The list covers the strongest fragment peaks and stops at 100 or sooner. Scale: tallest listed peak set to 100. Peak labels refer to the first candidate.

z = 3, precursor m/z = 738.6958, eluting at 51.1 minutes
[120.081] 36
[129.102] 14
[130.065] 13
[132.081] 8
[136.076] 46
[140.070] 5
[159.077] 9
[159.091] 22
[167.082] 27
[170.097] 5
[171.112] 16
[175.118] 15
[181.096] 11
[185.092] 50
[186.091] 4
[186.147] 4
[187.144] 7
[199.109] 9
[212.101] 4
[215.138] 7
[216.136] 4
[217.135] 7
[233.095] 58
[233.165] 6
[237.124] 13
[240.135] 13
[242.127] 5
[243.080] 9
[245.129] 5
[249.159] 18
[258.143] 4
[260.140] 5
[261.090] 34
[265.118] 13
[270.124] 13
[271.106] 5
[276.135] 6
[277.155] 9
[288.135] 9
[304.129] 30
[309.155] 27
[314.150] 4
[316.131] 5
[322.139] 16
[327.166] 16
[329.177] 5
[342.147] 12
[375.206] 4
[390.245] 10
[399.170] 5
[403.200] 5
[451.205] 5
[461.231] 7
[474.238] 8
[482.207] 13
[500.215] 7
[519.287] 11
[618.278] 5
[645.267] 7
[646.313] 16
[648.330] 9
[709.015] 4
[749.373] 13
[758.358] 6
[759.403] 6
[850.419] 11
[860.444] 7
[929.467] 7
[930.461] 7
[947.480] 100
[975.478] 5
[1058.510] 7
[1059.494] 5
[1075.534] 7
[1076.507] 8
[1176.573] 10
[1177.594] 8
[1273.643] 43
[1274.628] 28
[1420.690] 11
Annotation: 175.12 [y1 +R] | 390.25 [y3 +SK] | 519.29 [y4 +E] | 648.33 [y5 +E] | 749.37 [y6 +T] | 850.42 [y7 +T] | 947.48 [y8 +P] | 474.24 [y8++] | 1075.53 [y9 +Q] | 1176.57 [y10 +T] | 1273.64 [y11 +P] | 1420.69 [y12 +F] | 261.09 [b2 +EM] | 929.47 [y8-H2O] | 930.46 [y8-NH3] | 1058.51 [y9-NH3] | 243.08 [b2-H2O] | 342.15 [b3-H2O] | 399.17 [b4-H2O] | 500.22 [b5-H2O] | 233.10 [a2] | 159.08 [internal GT] | 171.11 [internal PT-CO] | 181.10 [internal PT-H2O] | 199.11 [internal PT] | 217.14 [internal FP-CO] | 237.12 [internal TY-CO] | 240.14 [internal VGT-H2O] | 245.13 [internal FP] | 249.16 [internal YI-CO] | 258.14 [internal VGT] | 265.12 [internal TY] | 277.16 [internal YI] | 288.14 [internal MVG] | 304.13 [internal GTY-H2O] | 309.16 [internal PTQ-H2O] | 322.14 [internal GTY] | 327.17 [internal PTQ] | 645.27 [internal PTTEES] | 120.08 [Imm-F] | 136.08 [Imm-Y]
Ranked matches:
1. EMVGTYIFPTQPTTEESKR - confident, 99%
PTMs: none | Chemical formula: C97H152N24O33S | Explained intensity: 66% | Cleavages seen: 12 of 18 | Protein match: Ubiquitin 3 binding protein But2 C-terminal domain-containing protein (ALT_2739, A0AAN4PFT5) | Location: 130-148 | Measured neutral mass: 2213.066 Da | Stretches of unproven order: E1-M2, V3-I7, S17-K18

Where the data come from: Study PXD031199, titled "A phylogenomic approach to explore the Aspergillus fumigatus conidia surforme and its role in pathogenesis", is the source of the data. The sample: material: conidial surface peptides (trypsin shaving); medium: potato dextrose agar. The protease here was trypsin. The peptides were measured on Q Exactive HF.